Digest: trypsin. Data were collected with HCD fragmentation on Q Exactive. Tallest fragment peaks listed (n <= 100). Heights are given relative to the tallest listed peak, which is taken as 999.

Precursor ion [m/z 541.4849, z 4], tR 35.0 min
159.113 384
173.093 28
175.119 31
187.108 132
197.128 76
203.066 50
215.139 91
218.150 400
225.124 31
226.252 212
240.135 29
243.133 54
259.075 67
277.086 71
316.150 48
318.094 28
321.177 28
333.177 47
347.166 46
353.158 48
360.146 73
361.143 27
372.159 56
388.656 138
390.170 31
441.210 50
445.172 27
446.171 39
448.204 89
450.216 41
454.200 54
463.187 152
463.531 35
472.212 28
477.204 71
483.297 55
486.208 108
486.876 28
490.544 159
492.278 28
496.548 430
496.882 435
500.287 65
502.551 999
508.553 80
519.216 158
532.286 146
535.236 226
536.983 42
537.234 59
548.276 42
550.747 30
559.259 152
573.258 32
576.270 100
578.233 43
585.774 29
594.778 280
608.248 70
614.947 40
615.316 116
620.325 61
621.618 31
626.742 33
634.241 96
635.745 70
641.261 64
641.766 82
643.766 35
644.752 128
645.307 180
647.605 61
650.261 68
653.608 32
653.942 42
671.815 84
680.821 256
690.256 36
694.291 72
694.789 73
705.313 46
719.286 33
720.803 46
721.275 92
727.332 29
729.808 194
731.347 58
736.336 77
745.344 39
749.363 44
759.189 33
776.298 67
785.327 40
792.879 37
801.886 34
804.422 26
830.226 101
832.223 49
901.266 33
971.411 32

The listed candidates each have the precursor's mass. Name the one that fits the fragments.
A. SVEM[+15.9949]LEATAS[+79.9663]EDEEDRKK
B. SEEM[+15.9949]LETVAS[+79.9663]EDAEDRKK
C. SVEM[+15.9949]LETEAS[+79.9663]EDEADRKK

It is A, SVEM[+15.9949]LEATAS[+79.9663]EDEEDRKK.

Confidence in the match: 99%
Annotation:
159.11	a(2)
187.11	b(2)
316.15	b(3)
372.16	internal EM[+15.9949]L-18
390.17	internal EM[+15.9949]L
445.17	b(4)-18
463.19	b(4)
486.88	y(12)^3+
519.22	internal EM[+15.9949]LE
536.98	precursor-18^4+
537.23	precursor-18^4+ iso1
548.28	a(5)
559.26	y(9)-98^2+
576.27	b(5)
594.78	y(10)-98^2+
608.25	y(9)^2+
643.77	y(10)^2+
645.31	y(11)-98^2+
680.82	y(12)-98^2+
694.29	y(11)^2+
694.79	y(11)^2+ iso1
705.31	b(6)
720.80	y(12)-18^2+
729.81	y(12)^2+
745.34	y(13)-98^2+
785.33	y(13)-18^2+
801.89	y(14)-98^2+
804.42	y(6)